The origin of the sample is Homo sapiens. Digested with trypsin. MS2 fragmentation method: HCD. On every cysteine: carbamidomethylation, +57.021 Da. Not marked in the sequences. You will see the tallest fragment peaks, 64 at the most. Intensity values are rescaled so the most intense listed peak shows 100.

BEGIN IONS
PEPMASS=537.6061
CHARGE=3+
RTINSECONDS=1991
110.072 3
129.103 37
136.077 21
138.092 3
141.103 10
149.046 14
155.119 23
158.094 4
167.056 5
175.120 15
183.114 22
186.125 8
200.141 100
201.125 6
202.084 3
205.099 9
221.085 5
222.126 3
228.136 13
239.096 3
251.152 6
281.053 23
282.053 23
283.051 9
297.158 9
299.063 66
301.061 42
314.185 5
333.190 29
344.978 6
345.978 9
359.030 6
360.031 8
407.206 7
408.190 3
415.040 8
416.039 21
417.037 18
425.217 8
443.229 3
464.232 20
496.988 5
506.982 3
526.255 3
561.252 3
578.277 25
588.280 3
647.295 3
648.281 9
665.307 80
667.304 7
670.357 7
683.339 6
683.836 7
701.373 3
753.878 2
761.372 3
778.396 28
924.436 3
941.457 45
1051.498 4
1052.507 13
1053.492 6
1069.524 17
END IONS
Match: NIEGKQYLSNMGTR
Probability correct: 99%
Could also be: none close
PTMs: none; Theoretical neutral mass: 1609.7882 Da; Error: +5.1 ppm
Marked peaks:
y1: 175.120
y3: 333.190
y4: 464.232
y5: 578.277
y6: 665.307
y7: 778.396
y8: 941.457
y9: 1069.524
b2: 228.136
b6: 670.357
y1-NH3: 158.094
y5-NH3: 561.252
y6-H2O: 647.295
y6-NH3: 648.281
y7-NH3: 761.372
y8-NH3: 924.436
y9-H2O: 1051.498
y9-H2O++: 526.255
y12-H2O++: 683.339
y12-NH3++: 683.836
a2: 200.141
int. LS-H2O: 183.114
int. GK: 186.125
int. LS: 201.125
int. SN: 202.084
int. GKQ: 314.185
int. EGKQ: 443.229
immonium Y: 136.077